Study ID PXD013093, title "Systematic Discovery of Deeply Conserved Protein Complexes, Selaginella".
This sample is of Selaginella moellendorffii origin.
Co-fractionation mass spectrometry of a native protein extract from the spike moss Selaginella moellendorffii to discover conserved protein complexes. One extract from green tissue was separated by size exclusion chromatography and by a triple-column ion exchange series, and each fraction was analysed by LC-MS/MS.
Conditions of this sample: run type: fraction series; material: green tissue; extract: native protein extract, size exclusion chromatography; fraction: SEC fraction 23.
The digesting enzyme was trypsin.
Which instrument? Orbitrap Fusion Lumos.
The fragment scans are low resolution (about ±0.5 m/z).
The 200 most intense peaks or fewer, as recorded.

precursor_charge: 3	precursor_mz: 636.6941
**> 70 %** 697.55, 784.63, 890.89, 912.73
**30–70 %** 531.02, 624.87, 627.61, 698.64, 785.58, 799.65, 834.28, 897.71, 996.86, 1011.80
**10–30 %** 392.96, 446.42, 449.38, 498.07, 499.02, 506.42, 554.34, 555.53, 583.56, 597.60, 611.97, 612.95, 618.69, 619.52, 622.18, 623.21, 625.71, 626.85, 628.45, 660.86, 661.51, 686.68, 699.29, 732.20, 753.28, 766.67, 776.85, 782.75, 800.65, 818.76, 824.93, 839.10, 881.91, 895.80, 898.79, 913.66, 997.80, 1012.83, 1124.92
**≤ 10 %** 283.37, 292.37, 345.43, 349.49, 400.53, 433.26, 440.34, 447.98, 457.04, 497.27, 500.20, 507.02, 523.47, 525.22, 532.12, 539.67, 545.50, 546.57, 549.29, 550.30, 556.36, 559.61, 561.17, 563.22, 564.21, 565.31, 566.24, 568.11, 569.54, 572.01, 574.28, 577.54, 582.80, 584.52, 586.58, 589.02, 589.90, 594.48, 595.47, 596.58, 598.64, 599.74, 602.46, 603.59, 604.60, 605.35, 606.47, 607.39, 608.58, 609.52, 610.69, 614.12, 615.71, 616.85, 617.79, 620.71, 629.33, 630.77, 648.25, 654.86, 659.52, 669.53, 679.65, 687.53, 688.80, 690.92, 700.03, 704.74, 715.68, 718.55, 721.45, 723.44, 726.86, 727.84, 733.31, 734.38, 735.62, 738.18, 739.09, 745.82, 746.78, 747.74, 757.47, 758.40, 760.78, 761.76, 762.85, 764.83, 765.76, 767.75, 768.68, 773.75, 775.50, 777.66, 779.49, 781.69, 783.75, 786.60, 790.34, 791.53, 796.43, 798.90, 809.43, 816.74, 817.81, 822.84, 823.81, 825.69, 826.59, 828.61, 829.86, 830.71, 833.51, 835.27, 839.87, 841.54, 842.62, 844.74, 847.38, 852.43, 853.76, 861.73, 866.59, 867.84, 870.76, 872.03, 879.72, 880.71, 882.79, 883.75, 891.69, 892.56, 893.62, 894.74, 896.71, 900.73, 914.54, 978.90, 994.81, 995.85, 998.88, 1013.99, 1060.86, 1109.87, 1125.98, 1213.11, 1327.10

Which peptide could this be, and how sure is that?
#1 KLNTNDLIVLSGGHTLGR: very strong

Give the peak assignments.
345.43  y3
392.96  y8++
446.42  y4
449.38  y9++
457.04  b8++
499.02  y10++
506.42  b9++
563.22  b10++
583.56  y5
584.52  y5 13C
597.60  b11-H2O++
606.47  b11++
611.97  y12++
686.68  b6
687.53  b6 13C
697.55  y7
732.20  b14++
782.75  b15++
784.63  y8
785.58  y8 13C
799.65  b7
800.65  b7 13C
834.28  y16++
839.10  b16++
867.84  b17++
890.89  y17++
897.71  y9
898.79  y9 13C
912.73  b8
913.66  b8 13C
996.86  y10
997.80  y10 13C
1011.80  b9
1012.83  b9 13C
1109.87  y11
1124.92  b10
1125.98  b10 13C

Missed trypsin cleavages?
No cut occurred after K1, so the count is 1.

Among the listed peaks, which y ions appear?
y3, y4, y5, y7, y8, y9, y10, y11, y12, y16 and y17.

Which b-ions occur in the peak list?
b6, b7, b8, b9, b10, b11, b14, b15, b16 and b17.